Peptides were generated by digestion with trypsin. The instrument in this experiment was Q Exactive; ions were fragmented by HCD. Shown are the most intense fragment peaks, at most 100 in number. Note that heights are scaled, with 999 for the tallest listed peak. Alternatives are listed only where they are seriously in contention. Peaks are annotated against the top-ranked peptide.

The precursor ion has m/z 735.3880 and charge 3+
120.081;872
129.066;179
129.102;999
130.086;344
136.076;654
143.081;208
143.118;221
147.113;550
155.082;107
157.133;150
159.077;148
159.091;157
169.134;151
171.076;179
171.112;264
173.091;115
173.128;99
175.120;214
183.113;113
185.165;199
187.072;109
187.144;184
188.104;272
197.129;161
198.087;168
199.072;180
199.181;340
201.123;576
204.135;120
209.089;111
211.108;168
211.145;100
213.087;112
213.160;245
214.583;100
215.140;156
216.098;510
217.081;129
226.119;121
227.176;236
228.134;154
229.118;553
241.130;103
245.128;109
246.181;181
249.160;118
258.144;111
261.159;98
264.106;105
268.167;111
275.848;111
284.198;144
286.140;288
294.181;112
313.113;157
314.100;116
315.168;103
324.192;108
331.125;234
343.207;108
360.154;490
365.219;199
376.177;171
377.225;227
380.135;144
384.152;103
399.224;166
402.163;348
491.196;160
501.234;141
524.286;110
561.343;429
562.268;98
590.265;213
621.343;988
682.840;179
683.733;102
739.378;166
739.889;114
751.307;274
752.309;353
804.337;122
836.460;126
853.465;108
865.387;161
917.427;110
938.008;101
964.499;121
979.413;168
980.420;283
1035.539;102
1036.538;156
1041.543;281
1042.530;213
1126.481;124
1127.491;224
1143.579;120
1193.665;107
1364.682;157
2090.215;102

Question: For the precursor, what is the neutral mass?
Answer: It is 2203.142 Da, since (m/z − 1.00728) × 3 gives that value.

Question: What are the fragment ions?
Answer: 147.113 y1, 294.181 y2, 365.219 y3, 183.113 y3^2, 561.343 y5, 964.499 y8, 1035.539 y9, 1364.682 y13, 682.840 y13^2, 739.378 y14^2, 216.098 b2, 331.125 b3, 402.163 b4, 501.234 b5, 129.102 y1-H2O, 130.086 y1-NH3, 198.087 b2-H2O, 199.072 b2-NH3, 313.113 b3-H2O, 314.100 b3-NH3, 384.152 b4-H2O, 188.104 a2, 258.144 IGS internal, 268.167 PVA internal, 284.198 AVL internal, 286.140 DAV internal, 399.224 DAVL internal, 120.081 imm F

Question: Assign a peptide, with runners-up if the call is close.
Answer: NTDAVLIIGSNAAEHHPVAFK, probability 99%

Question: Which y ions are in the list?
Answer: y1, y2, y3, y5, y8, y9, y13 and y14.

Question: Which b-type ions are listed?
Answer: b2, b3, b4 and b5.

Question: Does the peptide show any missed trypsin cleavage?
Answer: Zero.

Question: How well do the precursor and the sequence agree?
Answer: Calculated m/z: 735.3868; error: +1.6 ppm.